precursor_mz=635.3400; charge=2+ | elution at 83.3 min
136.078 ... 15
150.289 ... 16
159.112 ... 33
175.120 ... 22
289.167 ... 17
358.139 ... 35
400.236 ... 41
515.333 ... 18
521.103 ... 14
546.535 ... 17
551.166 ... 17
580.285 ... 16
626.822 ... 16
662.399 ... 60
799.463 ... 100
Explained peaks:
mz,ion
175.120,y1 +R
289.167,y2 +N
515.333,y4 +LL
662.399,y5 +F
799.463,y6 +H
400.236,y6 2+
358.139,b4
626.822,p-NH3 2+
Candidate: GENGIHFLLNR
Confidence: near certain
Calculated mass: 1268.6626 Da | Precursor mass error: +2.3 ppm | Share of listed intensity explained: 71% | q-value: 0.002 | Protein: G-rich sequence factor 1 (GRSF1, Q12849) | Protein positions: 178-188 | Neutral mass: 1268.665 Da | Specificity: one end was not made by the enzyme

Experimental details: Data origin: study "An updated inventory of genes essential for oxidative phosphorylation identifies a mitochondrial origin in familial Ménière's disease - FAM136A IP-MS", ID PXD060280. Sample organism: Homo sapiens. Digestion of the proteins employed trypsin. Precursors were fragmented using HCD; instrument: Orbitrap Exploris 480.